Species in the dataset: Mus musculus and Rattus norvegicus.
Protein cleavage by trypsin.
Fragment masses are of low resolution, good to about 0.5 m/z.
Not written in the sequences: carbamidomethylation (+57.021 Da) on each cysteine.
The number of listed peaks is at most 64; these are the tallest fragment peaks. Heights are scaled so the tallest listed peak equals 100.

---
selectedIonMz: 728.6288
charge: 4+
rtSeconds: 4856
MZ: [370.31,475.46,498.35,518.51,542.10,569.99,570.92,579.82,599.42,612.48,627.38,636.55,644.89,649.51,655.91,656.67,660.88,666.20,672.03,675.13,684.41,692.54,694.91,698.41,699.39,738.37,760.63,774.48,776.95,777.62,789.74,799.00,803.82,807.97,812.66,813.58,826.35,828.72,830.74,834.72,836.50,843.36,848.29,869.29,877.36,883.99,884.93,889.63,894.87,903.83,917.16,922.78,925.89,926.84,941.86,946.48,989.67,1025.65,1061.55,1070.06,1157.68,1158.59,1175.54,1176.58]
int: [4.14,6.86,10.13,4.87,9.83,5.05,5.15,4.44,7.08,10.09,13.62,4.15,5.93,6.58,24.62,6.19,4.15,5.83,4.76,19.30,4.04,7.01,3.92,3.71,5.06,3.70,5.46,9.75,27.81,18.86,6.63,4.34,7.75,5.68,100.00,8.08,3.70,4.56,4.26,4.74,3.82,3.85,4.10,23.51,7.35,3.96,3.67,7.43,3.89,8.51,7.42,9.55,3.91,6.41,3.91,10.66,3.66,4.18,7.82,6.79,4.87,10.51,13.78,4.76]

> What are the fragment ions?
498.35 y4, 627.38 y5, 774.48 y6, 946.48 y8, 1175.54 y10, 612.48 b5, 655.91 b11++, 776.95 b13++, 812.66 b14++, 542.10 b14+++, 869.29 b15++, 675.13 b18+++, 1158.59 y10-NH3, 1176.58 y10 M+1

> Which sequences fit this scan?
KQEIIKVTEQLIEAIS[Formyl]NGDFESYTK - highly likely, 85%

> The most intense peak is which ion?
You are looking at b14++ at m/z 812.66, which corresponds to the first 14 residues (KQEIIKVTEQLIEA), charge 2+.